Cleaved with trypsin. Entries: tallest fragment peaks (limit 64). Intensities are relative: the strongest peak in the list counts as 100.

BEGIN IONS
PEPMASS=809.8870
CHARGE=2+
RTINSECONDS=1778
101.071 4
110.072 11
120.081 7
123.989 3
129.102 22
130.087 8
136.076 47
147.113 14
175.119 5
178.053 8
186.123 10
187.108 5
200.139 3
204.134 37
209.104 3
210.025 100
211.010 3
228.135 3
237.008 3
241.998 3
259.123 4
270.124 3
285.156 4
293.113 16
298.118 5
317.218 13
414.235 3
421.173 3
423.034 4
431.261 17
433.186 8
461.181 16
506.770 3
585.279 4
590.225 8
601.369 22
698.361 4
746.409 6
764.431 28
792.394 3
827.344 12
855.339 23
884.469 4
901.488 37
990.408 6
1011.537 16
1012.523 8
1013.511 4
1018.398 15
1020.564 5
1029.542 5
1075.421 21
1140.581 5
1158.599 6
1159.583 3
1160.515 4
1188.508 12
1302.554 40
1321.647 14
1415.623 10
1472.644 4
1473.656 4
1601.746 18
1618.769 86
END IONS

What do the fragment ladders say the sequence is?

Precursor (2+) at m/z 809.8870: neutral mass 1617.759 Da.

y series, reading in from the C-terminus, initial value water plus a proton (19.018):
y1 147.113: +128.095 = K
y2 204.134: +57.021 = G
y3 317.218: +113.084 = L/I
y4 431.261: +114.043 = N
y6 601.369: +170.108 = a gap that may be A + V, or G + L/I (this step gives no order)
y7 764.431: +163.062 = Y
y8 901.488: +137.057 = H
y9 1029.542: +128.054 = Q
y10 1158.599: +129.057 = E
y11 1321.647: +163.048 = Y
Subtracting the last y ion from MH+: 297.12 = a gap of unknown composition

Reading the b ions from the N-terminus, with a proton (1.007) as the start:
b 298.118: +297.111 = a gap of unknown composition
b 461.181: +163.063 = Y
b 590.225: +129.044 = E
b 855.339: +265.114 = a gap that may be H + Q (this step gives no order)
b 1018.398: +163.059 = Y
b 1075.421: +57.023 = G
b 1188.508: +113.087 = L/I
b 1302.554: +114.046 = N
b 1415.623: +113.069 = L/I
b 1472.644: +57.021 = G
MH+ minus water minus the last b ion: 128.11 = K

Partial sequence: [297.111]YEQHYGLNLGK. L stands for leucine or isoleucine, which have the same mass.

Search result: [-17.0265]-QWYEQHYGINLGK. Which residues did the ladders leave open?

- [-17.0265]-QW: calculated 297.111, observed 297.111
Its calculated mass is 1617.758 Da, and the precursor gives 1617.759.

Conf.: 99%
Assigned peaks: 1618.769: precursor; 136.076: immonium Y; 1302.554: b10; 204.134: y2; 901.488: y8; 764.431: y7; 855.339: b6; 129.102: y1-H2O; 601.369: y6; 1075.421: b8; 431.261: y4; 461.181: b3; 293.113: int YE; 1018.398: b7; 147.113: y1; 1321.647: y11; 317.218: y3; 1188.508: b9; 827.344: a6; 110.072: immonium H; 186.123: y2-H2O; 1415.623: b11; 590.225: b4; 130.087: y1-NH3; 433.186: a3; 1012.523: y9-NH3; 1158.599: y10; 990.408: a7; 298.118: b2; 1029.542: y9; 1140.581: y10-H2O; 187.108: y2-NH3; 285.156: int GIN; 101.071: immonium Q; 1473.656: b12 M+1; 884.469: y8-NH3; 1160.515: a9; 1472.644: b12; 228.135: int IN; 421.173: int YEQ; 270.124: a2; 414.235: y4-NH3; 200.139: int IN-CO; 506.770: y9-NH3++